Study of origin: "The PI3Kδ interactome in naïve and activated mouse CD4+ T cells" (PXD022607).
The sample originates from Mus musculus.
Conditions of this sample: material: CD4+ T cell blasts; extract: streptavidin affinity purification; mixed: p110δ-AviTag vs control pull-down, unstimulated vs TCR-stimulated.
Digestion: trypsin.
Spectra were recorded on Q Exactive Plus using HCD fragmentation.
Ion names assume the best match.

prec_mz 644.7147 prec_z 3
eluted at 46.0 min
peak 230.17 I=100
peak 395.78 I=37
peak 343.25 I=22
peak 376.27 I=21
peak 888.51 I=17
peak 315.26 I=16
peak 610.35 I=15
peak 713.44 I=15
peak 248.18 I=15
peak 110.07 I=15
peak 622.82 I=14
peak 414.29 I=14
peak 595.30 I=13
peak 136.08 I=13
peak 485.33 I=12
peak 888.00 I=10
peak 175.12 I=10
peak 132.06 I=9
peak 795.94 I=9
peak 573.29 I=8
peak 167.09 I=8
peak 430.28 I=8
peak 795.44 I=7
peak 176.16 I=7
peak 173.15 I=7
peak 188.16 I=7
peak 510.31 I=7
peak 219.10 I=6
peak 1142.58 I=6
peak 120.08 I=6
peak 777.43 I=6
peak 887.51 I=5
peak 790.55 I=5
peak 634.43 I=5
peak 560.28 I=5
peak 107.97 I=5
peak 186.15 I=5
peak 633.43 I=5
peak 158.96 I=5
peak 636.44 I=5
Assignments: cleaved tag 230.17, a1 315.26, b1 343.25, y1 376.27, y3²⁺ 395.78, b2 414.29, b3 485.33, y5²⁺ 510.31, y7²⁺ 610.35, b5 713.44, y3 790.55, y11²⁺ 795.44, y11²⁺ M+1 795.94, b9 1142.58
Rank 1: [TMT6plex]-IAALDAENDGK[TMT6plex]K[TMT6plex]
Confidence: 0.99
Alternatives: none in contention
PTMs: a TMT 6/10/11-plex tag on the N-terminus, a TMT 6/10/11-plex tag on K11 and a TMT 6/10/11-plex tag on K12; Calculated monoisotopic mass: 1931.1296 Da; Mass error: -3.8 ppm; Intensity explained: 57%; Cleavages seen: 7 of 11; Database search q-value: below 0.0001; Protein match: Eukaryotic translation initiation factor 2-alpha kinase 3 (Eif2ak3, Q9Z2B5); Residues: 111-122; Protein's organism: Mus musculus; Observed mass: 1931.122 Da; Stretches of unproven order: L4-D5, A6-E7, N8-D9, G10-K11